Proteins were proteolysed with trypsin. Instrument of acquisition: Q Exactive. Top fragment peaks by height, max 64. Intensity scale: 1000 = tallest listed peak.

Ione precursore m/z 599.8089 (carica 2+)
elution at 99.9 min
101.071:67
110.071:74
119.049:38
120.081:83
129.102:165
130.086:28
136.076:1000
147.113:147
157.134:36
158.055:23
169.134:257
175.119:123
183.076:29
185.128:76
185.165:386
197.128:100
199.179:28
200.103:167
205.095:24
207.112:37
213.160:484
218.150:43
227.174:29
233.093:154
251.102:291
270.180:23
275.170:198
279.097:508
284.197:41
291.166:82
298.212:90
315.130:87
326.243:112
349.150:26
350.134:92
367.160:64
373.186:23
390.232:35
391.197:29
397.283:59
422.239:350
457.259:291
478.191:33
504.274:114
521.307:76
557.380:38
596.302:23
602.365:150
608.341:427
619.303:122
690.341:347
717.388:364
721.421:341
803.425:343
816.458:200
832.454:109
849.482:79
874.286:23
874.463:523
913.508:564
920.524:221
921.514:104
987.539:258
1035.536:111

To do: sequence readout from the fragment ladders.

The uncharged mass of the precursor at m/z 599.8089 (2+) is 1197.603 Da.

y ladder, starting at 19.018 for water plus a proton, read from the C-terminus:
y1 147.113: +128.095 = K
y2 218.150: +71.037 = A
y3 275.170: +57.020 = G
y4 422.239: +147.069 = F
y5 521.307: +99.068 = V
y6 608.341: +87.034 = S
y7 721.421: +113.080 = L/I
y8 849.482: +128.061 = Q
y9 920.524: +71.042 = A
y10 1035.536: +115.012 = D
From the last y ion to the intact peptide (MH+): 163.07 = Y

b series, read from the N-terminus, beginning at a proton (1.007):
b2 279.097: +278.090 = a gap that could be D + Y, or F + M, or M + M(+15.99)
b3 350.134: +71.037 = A
b4 478.191: +128.057 = Q

The peptide that matches is YDAQISVFGAK, with a calculated mass of 1197.603 Da. The masses do not tell L from I, so that choice is not read from the ladders.

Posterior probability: 99%
Annotation: {"y1+": 147.11, "y2+": 218.15, "y3+": 275.17, "y4+": 422.24, "y5+": 521.31, "y6+": 608.34, "y7+": 721.42, "y8+": 849.48, "y9+": 920.52, "y10+": 1035.54, "b2+": 279.10, "b3+": 350.13, "b4+": 478.19, "y1-H2O+": 129.10, "y1-NH3+": 130.09, "y5-NH3+": 504.27, "y8-NH3+": 832.45, "a2+": 251.10, "AQ internal": 200.10, "FG internal": 205.10, "DAQ internal": 315.13, "SVFG internal": 391.20, "imm Q": 101.07, "imm F": 120.08, "imm Y": 136.08}